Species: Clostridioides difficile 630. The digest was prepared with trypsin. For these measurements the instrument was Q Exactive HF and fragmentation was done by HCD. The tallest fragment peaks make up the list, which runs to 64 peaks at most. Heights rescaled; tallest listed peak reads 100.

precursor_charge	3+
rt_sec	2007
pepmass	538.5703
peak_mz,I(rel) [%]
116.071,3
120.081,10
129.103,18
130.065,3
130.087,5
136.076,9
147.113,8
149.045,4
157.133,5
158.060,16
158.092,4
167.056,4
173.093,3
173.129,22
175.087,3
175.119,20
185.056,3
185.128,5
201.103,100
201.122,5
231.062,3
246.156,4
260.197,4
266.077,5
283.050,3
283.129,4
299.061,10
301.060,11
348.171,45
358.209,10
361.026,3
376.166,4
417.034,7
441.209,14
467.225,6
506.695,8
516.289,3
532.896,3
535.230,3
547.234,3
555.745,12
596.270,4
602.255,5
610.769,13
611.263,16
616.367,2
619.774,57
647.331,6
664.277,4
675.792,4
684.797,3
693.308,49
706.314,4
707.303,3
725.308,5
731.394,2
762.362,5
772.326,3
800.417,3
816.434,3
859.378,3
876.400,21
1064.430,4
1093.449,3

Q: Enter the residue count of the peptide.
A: Its length is 11 residues.

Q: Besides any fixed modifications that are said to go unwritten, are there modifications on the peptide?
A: Yes. Modification list: acetylation on the N-terminus.

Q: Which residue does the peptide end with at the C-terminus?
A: Arginine (R)

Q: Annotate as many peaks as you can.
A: 120.081 -> imm F, 136.076 -> imm Y, 158.092 -> y1-NH3, 175.119 -> y1, 201.103 -> a1, 348.171 -> a2, 376.166 -> b2, 441.209 -> y6^2, 467.225 -> y3, 532.896 -> parent-NH3^3, 547.234 -> y8-NH3^2, 555.745 -> y8^2, 596.270 -> y4, 610.769 -> y9-H2O^2, 611.263 -> y9-NH3^2, 619.774 -> y9^2, 684.797 -> y10-NH3^2, 693.308 -> y10^2, 707.303 -> y5-H2O, 725.308 -> y5, 1093.449 -> y8-NH3

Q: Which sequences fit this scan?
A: [Acetyl]-WFQNDREEYER
Confidence in the match: 0.90

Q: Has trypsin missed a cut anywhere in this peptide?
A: 1, after R6.

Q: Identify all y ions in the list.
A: y1, y3, y4, y5, y6, y8, y9 and y10.